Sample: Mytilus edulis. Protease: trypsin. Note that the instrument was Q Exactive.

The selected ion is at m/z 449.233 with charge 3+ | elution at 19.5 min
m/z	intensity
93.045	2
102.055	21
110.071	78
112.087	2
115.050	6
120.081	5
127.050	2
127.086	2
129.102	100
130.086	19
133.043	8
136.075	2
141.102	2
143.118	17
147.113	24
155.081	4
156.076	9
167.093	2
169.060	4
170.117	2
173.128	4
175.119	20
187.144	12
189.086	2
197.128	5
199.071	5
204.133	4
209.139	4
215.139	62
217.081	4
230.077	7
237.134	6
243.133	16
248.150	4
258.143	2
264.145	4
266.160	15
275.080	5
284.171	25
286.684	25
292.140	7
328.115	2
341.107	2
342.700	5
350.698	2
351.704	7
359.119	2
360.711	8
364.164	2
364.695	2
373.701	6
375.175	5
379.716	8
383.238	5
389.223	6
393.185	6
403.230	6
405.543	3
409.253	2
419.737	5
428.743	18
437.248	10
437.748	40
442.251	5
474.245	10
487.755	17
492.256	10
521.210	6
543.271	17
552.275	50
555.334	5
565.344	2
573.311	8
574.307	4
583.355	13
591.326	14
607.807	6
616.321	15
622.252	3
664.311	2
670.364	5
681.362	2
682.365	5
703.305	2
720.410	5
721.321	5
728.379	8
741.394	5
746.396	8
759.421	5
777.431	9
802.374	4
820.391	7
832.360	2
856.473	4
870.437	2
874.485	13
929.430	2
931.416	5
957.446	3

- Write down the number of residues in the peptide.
  It contains 13 residues.

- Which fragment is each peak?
  147.113: y1 +K, 284.171: y2 +H, 383.238: y3 +V, 583.355: y5 +TV, 720.410: y6 +H, 360.711: y6^2, 777.431: y7 +G, 389.223: y7^2, 874.485: y8 +P, 437.748: y8^2, 552.275: y11^2 +GGD, 243.133: b2 +LE, 129.102: y1-H2O, 130.086: y1-NH3, 266.160: y2-H2O, 565.344: y5-H2O, 351.704: y6-H2O^2, 759.421: y7-H2O, 856.473: y8-H2O, 428.743: y8-H2O^2, 543.271: y11-H2O^2, 215.139: a2, 115.050: internal GG, 127.086: internal PG-CO, 155.081: internal PG, 209.139: internal VH-CO, 230.077: internal GGD, 237.134: internal VH, 292.140: internal PGH, 359.119: internal EGGD, 393.185: internal PGHT, 437.248: internal HTVV, 492.256: internal PGHTV, 591.326: internal PGHTVV, 102.055: immonium E, 110.071: immonium H

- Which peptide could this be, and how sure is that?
  LEGGDPGHTVVHK
ID confidence: 0.99
Other possibilities: none found

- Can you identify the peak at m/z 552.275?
  m/z 552.275 = y11^2; the last 11 residues (GGDPGHTVVHK), charge 2+.

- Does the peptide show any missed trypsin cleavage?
  It has none.